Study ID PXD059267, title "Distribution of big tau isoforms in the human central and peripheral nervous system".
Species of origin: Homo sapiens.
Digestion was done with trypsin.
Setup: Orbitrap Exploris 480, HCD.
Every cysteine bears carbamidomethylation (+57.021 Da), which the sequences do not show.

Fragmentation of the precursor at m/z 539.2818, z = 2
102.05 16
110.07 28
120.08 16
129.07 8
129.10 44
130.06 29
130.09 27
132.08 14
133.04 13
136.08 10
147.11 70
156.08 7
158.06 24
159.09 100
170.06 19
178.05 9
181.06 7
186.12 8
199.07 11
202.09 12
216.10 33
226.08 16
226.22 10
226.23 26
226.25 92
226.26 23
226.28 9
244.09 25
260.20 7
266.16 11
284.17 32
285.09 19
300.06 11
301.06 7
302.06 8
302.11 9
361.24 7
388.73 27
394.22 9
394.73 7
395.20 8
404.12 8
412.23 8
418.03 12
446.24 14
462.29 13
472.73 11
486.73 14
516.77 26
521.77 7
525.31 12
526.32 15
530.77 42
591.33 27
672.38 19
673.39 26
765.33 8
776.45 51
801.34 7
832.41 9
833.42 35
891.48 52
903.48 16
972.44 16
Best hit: WDGKETTIK
Confidence: 0.99
Runners-up: nothing close
Mods: none
Formula: C48H76N12O16
Explained intensity: 39%
Cleavages seen: 7 of 8
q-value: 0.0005
Residues whose order the peaks leave open: G3-K4
Interpreted peaks: 102.05: E immonium, 129.10: y1-H2O, 130.09: y1-NH3, 147.11: y1, 159.09: W immonium, 260.20: y2, 302.11: b2, 361.24: y3, 388.73: y7++, 446.24: y8++, 462.29: y4, 530.77: parent-NH3++, 591.33: y5, 776.45: y7, 801.34: b7-NH3, 891.48: y8